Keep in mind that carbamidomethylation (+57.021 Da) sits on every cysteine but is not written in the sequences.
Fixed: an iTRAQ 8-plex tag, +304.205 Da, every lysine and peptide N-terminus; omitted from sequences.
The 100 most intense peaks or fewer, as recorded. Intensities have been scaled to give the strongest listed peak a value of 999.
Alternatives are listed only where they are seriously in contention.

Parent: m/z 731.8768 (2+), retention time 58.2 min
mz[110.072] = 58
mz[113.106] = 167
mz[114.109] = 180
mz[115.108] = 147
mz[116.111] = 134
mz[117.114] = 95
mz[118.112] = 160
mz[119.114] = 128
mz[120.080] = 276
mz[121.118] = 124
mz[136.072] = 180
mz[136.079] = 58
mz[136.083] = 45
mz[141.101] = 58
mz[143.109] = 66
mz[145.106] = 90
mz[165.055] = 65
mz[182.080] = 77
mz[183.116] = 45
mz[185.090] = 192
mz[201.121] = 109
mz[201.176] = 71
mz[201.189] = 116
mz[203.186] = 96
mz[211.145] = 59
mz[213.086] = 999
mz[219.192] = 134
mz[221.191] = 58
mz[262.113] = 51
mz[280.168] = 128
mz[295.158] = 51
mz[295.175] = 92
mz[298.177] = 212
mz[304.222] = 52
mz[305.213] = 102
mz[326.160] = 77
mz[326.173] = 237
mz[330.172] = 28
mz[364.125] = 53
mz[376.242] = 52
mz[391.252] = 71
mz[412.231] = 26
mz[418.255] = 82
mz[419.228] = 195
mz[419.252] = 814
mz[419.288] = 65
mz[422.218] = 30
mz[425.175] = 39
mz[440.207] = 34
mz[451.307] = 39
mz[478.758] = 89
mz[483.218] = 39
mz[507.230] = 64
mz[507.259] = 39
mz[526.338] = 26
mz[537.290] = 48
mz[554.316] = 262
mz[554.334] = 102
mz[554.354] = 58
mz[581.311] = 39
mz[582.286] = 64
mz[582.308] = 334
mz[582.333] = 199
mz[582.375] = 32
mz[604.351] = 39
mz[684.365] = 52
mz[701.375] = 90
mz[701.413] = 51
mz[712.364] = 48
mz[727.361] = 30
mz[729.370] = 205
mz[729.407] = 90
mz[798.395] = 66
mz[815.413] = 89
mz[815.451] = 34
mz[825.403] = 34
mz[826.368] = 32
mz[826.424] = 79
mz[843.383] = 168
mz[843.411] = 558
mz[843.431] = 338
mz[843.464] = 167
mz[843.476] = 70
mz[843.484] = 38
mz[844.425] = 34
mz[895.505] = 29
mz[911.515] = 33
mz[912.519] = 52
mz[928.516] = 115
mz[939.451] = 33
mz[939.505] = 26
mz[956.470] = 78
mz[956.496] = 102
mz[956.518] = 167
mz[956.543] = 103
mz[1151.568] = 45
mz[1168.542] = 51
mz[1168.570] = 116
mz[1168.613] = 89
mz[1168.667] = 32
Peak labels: 182.08: y1 +Y; 419.25: b1 +N; 582.31: b2 +Y; 843.43: b4 +FN; 956.52: b5 +L; 1168.61: b7 +PD; 712.36: b3-NH3; 939.51: b5-NH3; 1151.57: b7-NH3; 554.32: a2; 928.52: a5; 326.17: int(LPD); 305.21: whole tag; 113.11: tag reporter; 114.11: tag reporter; 115.11: tag reporter; 116.11: tag reporter; 117.11: tag reporter; 118.11: tag reporter; 119.11: tag reporter; 121.12: tag reporter
Potential peptides:
#1 NYFNLPDIY: highly likely, 95%
Elemental formula: C63[13C]7H99N14[15N]O19; Theoretical neutral mass: 1461.7447 Da; Precursor error: -3.9 ppm; Backbone bonds with an ion: 6 of 8; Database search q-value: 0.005; Source protein: Oxysterol-binding protein-related protein 1 (Osbpl1a, Q8K4M9); Observed mass: 1461.739 Da; Residues the ladder does not order: F3-N4, P6-D7

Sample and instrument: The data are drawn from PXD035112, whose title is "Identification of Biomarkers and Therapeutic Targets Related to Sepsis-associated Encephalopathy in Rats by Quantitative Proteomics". Source species: Rattus norvegicus. The sample: strain: Sprague-Dawley; material: whole brain tissue; time: 24 h after surgery; mixed groups: cecal ligation and puncture sepsis and sham surgery. Enzyme used for proteolysis: trypsin. Spectrometer: TripleTOF 5600.